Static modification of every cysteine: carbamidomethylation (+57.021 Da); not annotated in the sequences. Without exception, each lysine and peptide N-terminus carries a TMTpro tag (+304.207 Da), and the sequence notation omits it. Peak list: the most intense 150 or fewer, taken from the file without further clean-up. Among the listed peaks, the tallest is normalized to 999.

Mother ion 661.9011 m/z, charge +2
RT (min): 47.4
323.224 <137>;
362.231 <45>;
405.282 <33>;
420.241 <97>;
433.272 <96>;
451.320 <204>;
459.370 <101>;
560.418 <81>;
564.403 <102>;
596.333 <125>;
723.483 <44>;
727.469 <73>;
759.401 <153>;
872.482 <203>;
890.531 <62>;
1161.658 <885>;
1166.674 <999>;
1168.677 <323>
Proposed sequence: GANPDLK - very likely, 95%
Modifications: only the fixed ones | Error: +1.9 ppm | Bonds covered: 4 of 6 | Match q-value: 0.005 | Protein match: Cyclin-dependent kinase 4 inhibitor C (CDKN2C, P42773) | Residues: 60-66 | Protein's organism: Homo sapiens
Annotated peaks: [(362.23, "b1"), (405.28, "a2"), (433.27, "b2"), (451.32, "y1"), (564.40, "y2"), (759.40, "b5"), (872.48, "b6"), (890.53, "y5")]

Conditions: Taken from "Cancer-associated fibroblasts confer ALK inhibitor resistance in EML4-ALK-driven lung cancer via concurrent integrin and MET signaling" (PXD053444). Sample origin: Homo sapiens. Experimental condition: run type: fraction series; extract: whole proteome (no phospho-enrichment); tmt channels: vehicle (DMSO) or ALK inhibitor (AL1), monoculture or coculture with fibroblasts, 4 replicates each; fraction: 22. Enzymatic digestion was performed using trypsin. The mass spectrometer was Q Exactive.